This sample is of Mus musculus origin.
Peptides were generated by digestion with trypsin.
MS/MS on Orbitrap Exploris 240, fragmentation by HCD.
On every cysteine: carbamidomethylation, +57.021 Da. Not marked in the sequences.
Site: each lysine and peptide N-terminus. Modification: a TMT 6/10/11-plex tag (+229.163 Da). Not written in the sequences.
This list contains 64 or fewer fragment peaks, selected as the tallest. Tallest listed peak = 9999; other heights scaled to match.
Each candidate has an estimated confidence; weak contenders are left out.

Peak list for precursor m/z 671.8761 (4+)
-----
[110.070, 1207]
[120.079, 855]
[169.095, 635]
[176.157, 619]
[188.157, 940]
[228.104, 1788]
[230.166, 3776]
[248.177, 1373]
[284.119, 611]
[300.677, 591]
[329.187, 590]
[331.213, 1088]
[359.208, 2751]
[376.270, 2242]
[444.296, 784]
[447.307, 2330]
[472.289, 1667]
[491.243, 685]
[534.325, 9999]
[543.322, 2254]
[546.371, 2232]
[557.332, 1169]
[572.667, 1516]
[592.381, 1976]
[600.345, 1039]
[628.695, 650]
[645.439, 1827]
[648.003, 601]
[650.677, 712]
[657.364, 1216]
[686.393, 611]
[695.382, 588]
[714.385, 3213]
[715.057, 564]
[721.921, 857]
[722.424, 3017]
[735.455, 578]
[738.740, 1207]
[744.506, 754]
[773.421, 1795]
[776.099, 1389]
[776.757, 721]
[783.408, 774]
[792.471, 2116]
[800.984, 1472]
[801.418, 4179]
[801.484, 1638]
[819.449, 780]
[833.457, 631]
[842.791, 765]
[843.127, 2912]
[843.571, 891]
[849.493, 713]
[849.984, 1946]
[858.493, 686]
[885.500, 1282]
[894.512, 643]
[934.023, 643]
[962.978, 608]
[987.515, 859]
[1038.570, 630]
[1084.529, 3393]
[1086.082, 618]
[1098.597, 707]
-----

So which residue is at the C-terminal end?
Lysine, symbol K.

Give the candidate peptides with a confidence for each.
ELAGGGSPADGGFRPSRVVVVAK
Certainty: 99%

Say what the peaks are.
- 120.079: imm(F)
- 169.095: internal-PA
- 230.166: whole tag
- 284.119: internal-PAD
- 331.213: a1
- 359.208: b1
- 376.270: y1
- 444.296: a2
- 447.307: y2
- 472.289: b2
- 534.325: y13^3
- 543.322: b3
- 546.371: y3
- 572.667: y14^3
- 592.381: y9^2
- 600.345: b4
- 628.695: y16^3
- 645.439: y4
- 657.364: b5
- 686.393: a6
- 714.385: b6
- 735.455: y11-NH3^2
- 744.506: y5
- 773.421: a7
- 776.099: y22^3
- 783.408: b7-H2O
- 792.471: y13-NH3^2
- 800.984: y13^2
- 801.418: b7
- 801.484: y13^2 13C
- 843.571: y6
- 849.493: y14-H2O^2
- 849.984: y14-NH3^2
- 858.493: y14^2
- 885.500: y15-NH3^2
- 934.023: y16-NH3^2
- 1084.529: b10
- 1098.597: y21-NH3^2

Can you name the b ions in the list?
b1, b2, b3, b4, b5, b6, b7 and b10.